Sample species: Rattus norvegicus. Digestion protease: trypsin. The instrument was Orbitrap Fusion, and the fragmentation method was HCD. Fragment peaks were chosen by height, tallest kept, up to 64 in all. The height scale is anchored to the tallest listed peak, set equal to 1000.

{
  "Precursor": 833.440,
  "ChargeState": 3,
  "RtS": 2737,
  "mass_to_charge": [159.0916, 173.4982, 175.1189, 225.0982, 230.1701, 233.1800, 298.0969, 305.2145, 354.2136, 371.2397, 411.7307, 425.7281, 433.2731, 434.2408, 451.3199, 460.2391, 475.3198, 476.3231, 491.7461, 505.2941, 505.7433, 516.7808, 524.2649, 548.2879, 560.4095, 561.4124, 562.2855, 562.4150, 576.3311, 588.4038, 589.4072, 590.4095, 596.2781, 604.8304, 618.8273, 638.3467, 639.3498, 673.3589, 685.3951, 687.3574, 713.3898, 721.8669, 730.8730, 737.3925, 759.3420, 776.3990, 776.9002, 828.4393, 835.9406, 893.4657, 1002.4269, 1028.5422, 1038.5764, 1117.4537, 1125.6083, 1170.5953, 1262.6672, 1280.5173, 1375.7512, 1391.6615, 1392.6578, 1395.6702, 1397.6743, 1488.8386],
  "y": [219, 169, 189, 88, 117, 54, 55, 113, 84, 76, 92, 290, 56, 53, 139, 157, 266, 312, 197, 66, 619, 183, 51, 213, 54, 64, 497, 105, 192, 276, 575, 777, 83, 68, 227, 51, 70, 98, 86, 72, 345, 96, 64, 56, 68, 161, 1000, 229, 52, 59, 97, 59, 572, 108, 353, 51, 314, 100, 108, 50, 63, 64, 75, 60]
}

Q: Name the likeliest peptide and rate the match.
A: [+304.2071]-EAAHHC[+57.0215]LLHSPIPVTC[+57.0215]PVR
Assignment confidence: 0.99

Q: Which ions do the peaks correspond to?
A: 175.1189 [y(1)], 371.2397 [y(3)], 828.4393 [y(7)], 1038.5764 [y(9)], 1125.6083 [y(10)], 1262.6672 [y(11)], 1375.7512 [y(12)], 1488.8386 [y(13)], 893.4657 [y(15)^2+], 505.2941 [b(2)], 576.3311 [b(3)], 713.3898 [b(4)], 425.7281 [b(5)^2+], 505.7433 [b(6)^2+], 562.2855 [b(7)^2+], 618.8273 [b(8)^2+], 687.3574 [b(9)^2+], 730.8730 [b(10)^2+], 835.9406 [b(12)^2+], 354.2136 [y(3)-17], 721.8669 [b(10)-18^2+], 685.3951 [a(4)], 225.0982 [internal HS], 298.0969 [internal HC[+57.0215]], 524.2649 [internal HC[+57.0215]LL], 305.2145 [tag ion]